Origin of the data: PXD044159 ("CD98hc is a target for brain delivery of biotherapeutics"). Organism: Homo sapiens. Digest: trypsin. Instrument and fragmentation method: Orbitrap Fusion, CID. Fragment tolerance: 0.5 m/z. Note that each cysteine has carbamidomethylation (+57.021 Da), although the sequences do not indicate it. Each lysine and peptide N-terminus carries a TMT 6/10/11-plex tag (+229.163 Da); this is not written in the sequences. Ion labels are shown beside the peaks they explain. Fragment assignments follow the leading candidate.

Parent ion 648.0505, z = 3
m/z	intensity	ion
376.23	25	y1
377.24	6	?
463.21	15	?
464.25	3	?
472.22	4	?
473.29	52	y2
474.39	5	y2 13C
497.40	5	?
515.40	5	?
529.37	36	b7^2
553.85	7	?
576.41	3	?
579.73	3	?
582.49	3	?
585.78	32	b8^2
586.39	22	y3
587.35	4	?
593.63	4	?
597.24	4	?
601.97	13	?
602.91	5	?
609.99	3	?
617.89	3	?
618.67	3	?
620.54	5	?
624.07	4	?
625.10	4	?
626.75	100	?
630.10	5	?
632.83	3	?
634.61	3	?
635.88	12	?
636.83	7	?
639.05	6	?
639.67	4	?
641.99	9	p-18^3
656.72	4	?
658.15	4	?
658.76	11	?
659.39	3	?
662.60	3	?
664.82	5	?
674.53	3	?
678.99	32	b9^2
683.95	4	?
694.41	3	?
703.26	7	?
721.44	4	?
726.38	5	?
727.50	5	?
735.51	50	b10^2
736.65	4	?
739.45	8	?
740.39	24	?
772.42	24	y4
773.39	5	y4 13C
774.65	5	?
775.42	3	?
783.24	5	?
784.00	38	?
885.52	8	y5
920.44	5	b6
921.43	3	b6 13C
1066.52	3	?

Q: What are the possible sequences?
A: M[+15.9949]PLYGLHLWLPK (confidence 0.99)